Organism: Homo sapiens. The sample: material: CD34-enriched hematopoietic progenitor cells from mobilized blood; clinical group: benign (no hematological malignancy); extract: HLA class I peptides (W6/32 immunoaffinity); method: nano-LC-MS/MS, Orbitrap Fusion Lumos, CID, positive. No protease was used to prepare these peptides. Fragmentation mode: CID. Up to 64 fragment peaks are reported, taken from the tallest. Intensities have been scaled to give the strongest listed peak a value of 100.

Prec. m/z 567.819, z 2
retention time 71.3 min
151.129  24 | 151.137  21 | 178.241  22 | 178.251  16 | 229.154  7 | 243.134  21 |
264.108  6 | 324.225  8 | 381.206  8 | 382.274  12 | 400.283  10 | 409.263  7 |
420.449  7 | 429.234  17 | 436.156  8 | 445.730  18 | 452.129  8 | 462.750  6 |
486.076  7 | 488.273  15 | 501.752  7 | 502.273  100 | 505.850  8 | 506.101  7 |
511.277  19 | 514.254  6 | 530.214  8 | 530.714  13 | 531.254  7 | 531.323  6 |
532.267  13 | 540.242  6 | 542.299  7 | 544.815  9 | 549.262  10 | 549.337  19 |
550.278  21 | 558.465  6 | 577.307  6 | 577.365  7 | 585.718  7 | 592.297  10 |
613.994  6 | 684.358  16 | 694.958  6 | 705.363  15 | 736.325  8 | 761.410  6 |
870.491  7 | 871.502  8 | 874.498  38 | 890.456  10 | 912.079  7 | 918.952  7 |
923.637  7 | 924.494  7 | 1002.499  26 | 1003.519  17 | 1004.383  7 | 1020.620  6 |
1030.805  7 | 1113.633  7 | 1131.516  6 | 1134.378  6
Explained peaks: y4 488.273 | y7 +WLH 924.494 | y7(2+) 462.750 | y8(2+) +P 511.277 | b6 761.410 | b6(2+) 381.206 | b7 +I 874.498 | b8(2+) +E 502.273 | y2-H2O 243.134 | b7-NH3(2+) 429.234
Call: LPWLHNIEL (near certain)
Modifications: none; Molecular formula: C55H83N13O13; Bonds covered: 6 of 8; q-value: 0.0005; Protein match: Protein furry homolog (FRY, Q5TBA9); Precursor neutral mass: 1133.623 Da; Order taken from the database: W3-H5
Likely also present: APYPLYPAEL (2+), giving b5 542.299 | y5 592.297 | b6 705.363 | b9 1002.499